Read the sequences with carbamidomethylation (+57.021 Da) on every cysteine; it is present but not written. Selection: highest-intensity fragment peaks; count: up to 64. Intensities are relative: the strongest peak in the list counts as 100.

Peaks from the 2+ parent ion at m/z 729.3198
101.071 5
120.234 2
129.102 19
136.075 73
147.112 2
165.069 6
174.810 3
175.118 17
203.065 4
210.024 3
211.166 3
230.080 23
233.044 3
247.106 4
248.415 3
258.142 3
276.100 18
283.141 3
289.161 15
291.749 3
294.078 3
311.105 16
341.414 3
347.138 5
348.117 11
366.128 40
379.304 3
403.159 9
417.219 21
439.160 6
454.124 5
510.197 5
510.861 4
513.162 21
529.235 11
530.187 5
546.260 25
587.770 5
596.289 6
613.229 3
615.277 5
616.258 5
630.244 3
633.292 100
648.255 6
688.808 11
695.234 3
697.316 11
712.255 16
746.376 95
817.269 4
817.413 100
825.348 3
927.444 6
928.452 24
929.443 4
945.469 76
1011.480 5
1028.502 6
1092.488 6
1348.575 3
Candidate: SDYM(ox)QALSEQNR
Match confidence: 99%
Also possible: -
Modified residues: oxidation on M4
Chemical formula: C58H92N18O24S
Calculated monoisotopic mass: 1456.6253 Da
Precursor error: -0.1 ppm
Bonds covered: 10 of 11
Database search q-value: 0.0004
From protein: Protein SEY1 homolog (DDB_0206311, Q54W90)
Organism: Dictyostelium discoideum
Ions assigned: immonium Q 101.071, immonium Y 136.075, y1 175.118, b2 203.065, internal M(ox)Q 276.100, y2 289.161, internal YM(ox) 311.105, internal M(ox)QA 347.138, b3-H2O 348.117, b3 366.128, y3 417.219, internal YM(ox)Q 439.160, internal YM(ox)QA 510.197, b4 513.162, y4-NH3 529.235, y4 546.260, y5-H2O 615.277, y5 633.292, b6-CH4SO 648.255, b6-NH3 695.234, precursor-CH4SO^2 697.316, b6 712.255, y6 746.376, y7 817.413, b7 825.348, y8-NH3 928.452, y8 945.469, y9-CH4SO 1028.502

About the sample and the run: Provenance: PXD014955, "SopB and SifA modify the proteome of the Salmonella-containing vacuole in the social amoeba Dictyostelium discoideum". The study's record names Dictyostelium discoideum and Salmonella enterica subsp. enterica serovar Typhimurium str. 14028S. The study asks how the Salmonella Typhimurium effectors SopB and SifA remodel the Salmonella-containing vacuole in the amoeba Dictyostelium discoideum. Fractions enriched in the vacuoles were isolated from amoebae infected with wild-type, sopB or sifA bacteria and analysed by gel-fractionated shotgun proteomics. The proteins underwent trypsin digestion. The instrument was Q Exactive, and the fragmentation method was HCD.